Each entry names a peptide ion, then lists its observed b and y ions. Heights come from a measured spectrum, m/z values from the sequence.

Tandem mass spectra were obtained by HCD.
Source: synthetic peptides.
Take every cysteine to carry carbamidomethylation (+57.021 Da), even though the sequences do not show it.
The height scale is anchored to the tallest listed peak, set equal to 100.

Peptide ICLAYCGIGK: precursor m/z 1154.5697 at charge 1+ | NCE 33
147.113 / 10 = y1
204.134 / 30 = y2
274.122 / 67 = b2
317.218 / 13 = y3
374.240 / 47 = y4
387.206 / 71 = b3
458.243 / 44 = b4
534.270 / 100 = y5
621.307 / 17 = b5
697.334 / 77 = y6
768.371 / 29 = y7
838.359 / 31 = b7
881.455 / 28 = y8
951.443 / 7 = b8
1041.486 / 16 = y9

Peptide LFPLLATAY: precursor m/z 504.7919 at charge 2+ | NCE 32
182.081 / 100 = y1
253.118 / 30 = y2
261.160 / 22 = b2
358.213 / 11 = b3
471.297 / 8 = b4
584.381 / 9 = b5
655.418 / 9 = b6
748.424 / 13 = y7

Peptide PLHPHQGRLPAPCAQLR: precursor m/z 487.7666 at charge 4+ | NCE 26
175.119 / 25 = y1
211.144 / 14 = b2
288.203 / 7 = y2
291.661 / 12 = b5++
348.203 / 21 = b3
355.690 / 5 = b6++
372.695 / 55 = y6++
378.549 / 9 = b10+++
402.228 / 45 = b11+++
416.262 / 15 = y3
501.937 / 16 = y13+++
534.288 / 91 = y14+++
579.974 / 63 = y15+++
582.315 / 9 = b5
602.839 / 100 = b11++
617.669 / 48 = y16+++
619.843 / 21 = y11++
647.329 / 33 = y5
683.872 / 46 = y12++
731.380 / 9 = b13++
744.382 / 35 = y6
752.402 / 39 = y13++
800.928 / 40 = y14++
912.472 / 5 = y8

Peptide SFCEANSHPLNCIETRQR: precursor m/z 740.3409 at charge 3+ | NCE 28
175.119 / 2 = y1
235.108 / 15 = b2
280.667 / 3 = y4++
395.138 / 15 = b3
481.745 / 2 = y7++
524.181 / 7 = b4
538.767 / 2 = y8++
560.326 / 4 = y4
595.218 / 4 = b5
643.835 / 64 = y10++
712.365 / 29 = y11++
755.881 / 35 = y12++
796.293 / 1 = b7
812.902 / 52 = y13++
848.421 / 75 = y14++
912.942 / 75 = y15++
933.352 / 7 = b8
992.957 / 100 = y16++

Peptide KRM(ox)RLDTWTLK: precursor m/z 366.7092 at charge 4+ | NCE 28
130.602 / 2 = y2++
147.113 / 100 = y1
181.126 / 4 = y3++
260.197 / 47 = y2
272.822 / 5 = b6+++
294.674 / 2 = b4++
306.504 / 3 = b7+++
344.866 / 5 = y8+++
361.245 / 84 = y3
368.531 / 8 = b8+++
402.213 / 3 = b9+++
408.729 / 40 = b6++
459.253 / 25 = b7++
547.324 / 6 = y4
552.293 / 14 = b8++
588.340 / 2 = b4
602.816 / 4 = b9++
648.372 / 2 = y5

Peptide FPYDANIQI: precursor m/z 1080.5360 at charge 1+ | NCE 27
245.128 / 15 = b2
260.160 / 12 = y2
408.192 / 7 = b3
523.219 / 36 = b4
594.256 / 38 = b5
708.299 / 87 = b6
821.383 / 100 = b7
933.468 / 7 = y8
949.441 / 48 = b8

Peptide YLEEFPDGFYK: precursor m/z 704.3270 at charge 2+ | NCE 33
147.113 / 7 = y1
277.155 / 50 = b2
310.176 / 20 = y2
363.676 / 10 = y6++
437.211 / 3 = y7++
457.245 / 7 = y3
514.266 / 45 = y4
535.240 / 6 = b4
629.293 / 8 = y5
682.308 / 1 = b5
726.346 / 100 = y6
873.414 / 41 = y7
951.409 / 1 = b8
1002.457 / 26 = y8
1098.478 / 1 = b9
1131.499 / 49 = y9
1244.583 / 8 = y10